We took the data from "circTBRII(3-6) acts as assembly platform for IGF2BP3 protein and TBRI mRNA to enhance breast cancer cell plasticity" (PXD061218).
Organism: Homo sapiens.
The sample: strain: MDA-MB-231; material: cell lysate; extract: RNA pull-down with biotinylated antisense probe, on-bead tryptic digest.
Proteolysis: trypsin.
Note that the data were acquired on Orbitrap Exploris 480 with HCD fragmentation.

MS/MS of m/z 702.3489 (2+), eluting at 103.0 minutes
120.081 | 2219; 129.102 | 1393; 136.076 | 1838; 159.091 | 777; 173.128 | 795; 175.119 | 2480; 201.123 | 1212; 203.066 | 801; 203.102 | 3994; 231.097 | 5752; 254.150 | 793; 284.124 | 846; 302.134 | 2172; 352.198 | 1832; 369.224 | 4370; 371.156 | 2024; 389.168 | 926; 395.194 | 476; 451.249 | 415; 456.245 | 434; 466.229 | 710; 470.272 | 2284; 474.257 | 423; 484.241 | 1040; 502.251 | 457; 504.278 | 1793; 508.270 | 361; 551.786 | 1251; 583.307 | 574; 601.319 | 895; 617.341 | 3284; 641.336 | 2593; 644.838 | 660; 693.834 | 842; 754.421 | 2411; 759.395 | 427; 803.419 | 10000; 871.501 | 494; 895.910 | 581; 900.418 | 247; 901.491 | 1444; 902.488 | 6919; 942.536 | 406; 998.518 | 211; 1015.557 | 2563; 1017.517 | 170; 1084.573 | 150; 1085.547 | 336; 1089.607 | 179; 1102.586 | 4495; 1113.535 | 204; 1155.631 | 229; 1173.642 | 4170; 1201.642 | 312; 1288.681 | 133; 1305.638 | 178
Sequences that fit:
1) N(deam)SVSNFLHSLER - confident
Chemical formula: C60H94N18O21
Theoretical neutral mass: 1402.6841 Da
Error: -0.6 ppm
Matched intensity: 28%
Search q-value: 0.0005
Protein: Acetyl-CoA carboxylase 1 (ACACA, Q13085)
Location: 646-657
Observed mass: 1402.683 Da
Order taken from the database: S9-E11
Interpreted peaks: y1 +R = 175.119, y4 +SLE = 504.278, y5 +H = 641.336, y6 +L = 754.421, y7 +F = 901.491, y7(2+) = 451.249, y8(2+) +N = 508.270, y9(2+) +S = 551.786, y10 +V = 1201.642, y10(2+) = 601.319, y11(2+) +S = 644.838, b2 +N(deam)S = 203.066, b3 +V = 302.134, b4 +S = 389.168, b8 = 900.418, y9-NH3 = 1085.547, b3-H2O = 284.124, b4-H2O = 371.156, parent-NH3(2+) = 693.834, F immonium = 120.081